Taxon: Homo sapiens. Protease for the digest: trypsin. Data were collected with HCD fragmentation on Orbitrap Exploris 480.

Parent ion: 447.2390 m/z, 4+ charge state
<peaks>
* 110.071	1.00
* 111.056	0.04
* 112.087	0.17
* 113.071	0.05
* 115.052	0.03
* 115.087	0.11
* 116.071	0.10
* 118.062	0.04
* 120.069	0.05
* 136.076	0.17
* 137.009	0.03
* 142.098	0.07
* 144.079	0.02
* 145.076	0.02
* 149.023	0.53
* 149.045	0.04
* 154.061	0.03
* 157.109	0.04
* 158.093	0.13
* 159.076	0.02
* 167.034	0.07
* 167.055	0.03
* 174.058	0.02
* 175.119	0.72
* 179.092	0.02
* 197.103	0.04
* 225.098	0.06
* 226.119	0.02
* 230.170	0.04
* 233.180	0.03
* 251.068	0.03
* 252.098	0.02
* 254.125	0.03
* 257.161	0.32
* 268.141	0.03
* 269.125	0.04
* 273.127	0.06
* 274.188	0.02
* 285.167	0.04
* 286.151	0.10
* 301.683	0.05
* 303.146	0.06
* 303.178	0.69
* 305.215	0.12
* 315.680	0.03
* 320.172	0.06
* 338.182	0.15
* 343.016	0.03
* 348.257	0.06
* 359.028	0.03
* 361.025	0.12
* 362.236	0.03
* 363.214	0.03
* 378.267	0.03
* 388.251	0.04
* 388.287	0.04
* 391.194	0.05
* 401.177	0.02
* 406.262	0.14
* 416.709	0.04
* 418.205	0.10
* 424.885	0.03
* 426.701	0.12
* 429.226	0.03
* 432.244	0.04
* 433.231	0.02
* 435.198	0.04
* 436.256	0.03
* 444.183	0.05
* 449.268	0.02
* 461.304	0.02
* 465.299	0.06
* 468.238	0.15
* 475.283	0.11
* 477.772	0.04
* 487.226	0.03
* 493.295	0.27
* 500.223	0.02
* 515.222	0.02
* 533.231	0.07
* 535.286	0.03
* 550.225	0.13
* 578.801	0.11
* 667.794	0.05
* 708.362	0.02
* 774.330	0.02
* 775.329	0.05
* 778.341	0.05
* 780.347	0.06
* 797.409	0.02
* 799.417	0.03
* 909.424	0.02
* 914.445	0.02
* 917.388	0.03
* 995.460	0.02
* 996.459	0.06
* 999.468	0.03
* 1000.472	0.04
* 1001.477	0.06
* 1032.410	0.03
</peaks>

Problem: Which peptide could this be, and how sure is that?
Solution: (tmtpro)-TSHSDMK(tmtpro)SER - 99%

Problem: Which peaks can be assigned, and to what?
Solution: 110.071 is imm. H; 112.087 is imm. R-NH3; 157.109 is y1-H2O; 158.093 is y1-NH3; 175.119 is y1; 286.151 is y2-H2O; 305.215 is tag ion; 315.680 is b3²⁺; 378.267 is a1; 391.194 is y3; 406.262 is b1; 416.709 is b5²⁺; 465.299 is a2; 475.283 is b2-H2O; 477.772 is y5²⁺; 493.295 is b2; 535.286 is y6²⁺; 578.801 is y7²⁺; 797.409 is b9-H2O²⁺

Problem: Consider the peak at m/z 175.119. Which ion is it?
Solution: m/z 175.119 is y1: the last residue (R), charge 1+.

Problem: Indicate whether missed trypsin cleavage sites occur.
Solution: missed=1; after K7.